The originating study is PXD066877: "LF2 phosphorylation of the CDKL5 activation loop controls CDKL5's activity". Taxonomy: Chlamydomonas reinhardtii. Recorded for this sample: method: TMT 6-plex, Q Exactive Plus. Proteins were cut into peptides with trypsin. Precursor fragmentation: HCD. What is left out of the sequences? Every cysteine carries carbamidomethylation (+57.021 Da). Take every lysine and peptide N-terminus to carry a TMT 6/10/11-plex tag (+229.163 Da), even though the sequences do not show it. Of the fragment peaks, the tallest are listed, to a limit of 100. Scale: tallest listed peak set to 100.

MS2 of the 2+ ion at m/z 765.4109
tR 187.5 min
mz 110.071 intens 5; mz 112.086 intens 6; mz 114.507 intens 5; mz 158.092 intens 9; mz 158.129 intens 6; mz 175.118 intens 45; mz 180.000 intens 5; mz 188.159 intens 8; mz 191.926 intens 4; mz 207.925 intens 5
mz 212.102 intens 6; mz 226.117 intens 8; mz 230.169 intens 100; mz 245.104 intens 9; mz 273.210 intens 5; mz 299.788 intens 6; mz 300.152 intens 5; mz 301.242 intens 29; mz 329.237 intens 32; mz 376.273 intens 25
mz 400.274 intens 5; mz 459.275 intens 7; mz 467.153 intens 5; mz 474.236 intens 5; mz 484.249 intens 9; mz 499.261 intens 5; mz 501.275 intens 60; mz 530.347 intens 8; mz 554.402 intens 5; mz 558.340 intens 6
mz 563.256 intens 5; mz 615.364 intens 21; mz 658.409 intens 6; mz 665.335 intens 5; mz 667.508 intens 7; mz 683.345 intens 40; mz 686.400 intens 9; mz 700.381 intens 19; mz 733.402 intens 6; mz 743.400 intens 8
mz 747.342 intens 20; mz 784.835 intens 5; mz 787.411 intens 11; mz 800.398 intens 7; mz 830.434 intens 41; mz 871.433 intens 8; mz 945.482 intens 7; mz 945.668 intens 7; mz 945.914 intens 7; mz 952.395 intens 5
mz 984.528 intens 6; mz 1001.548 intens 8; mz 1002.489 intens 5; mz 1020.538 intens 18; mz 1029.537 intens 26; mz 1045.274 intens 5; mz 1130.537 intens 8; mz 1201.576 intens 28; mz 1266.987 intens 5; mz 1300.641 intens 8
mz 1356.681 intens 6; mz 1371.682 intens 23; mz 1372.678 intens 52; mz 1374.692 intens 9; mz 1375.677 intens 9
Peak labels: [(175.118, "y1"), (501.275, "y4"), (743.400, "y6"), (830.434, "y7"), (1002.489, "y9"), (1130.537, "y11"), (1201.576, "y12"), (329.237, "b1"), (400.274, "b2"), (700.381, "b6"), (787.411, "b7"), (1029.537, "b9"), (158.092, "y1-NH3"), (484.249, "y4-NH3"), (301.242, "a1"), (1001.548, "a9"), (112.086, "R-NH3 immonium"), (230.169, "intact tag")]
Peptide: VAGAGDSLEPQTR [0.99]
Elemental formula: C61[13C]4H109N18[15N]O23; Error: +1.6 ppm; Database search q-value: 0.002; Protein: TOG domain-containing protein (CHLRE_14g633750v5, A0A2K3CZ10); Position in protein: 277-289; Taxon: Chlamydomonas reinhardtii; Observed mass: 1528.807 Da; Residues whose order the peaks leave open: G3-A4, G5-D6, L8-E9, P10-T12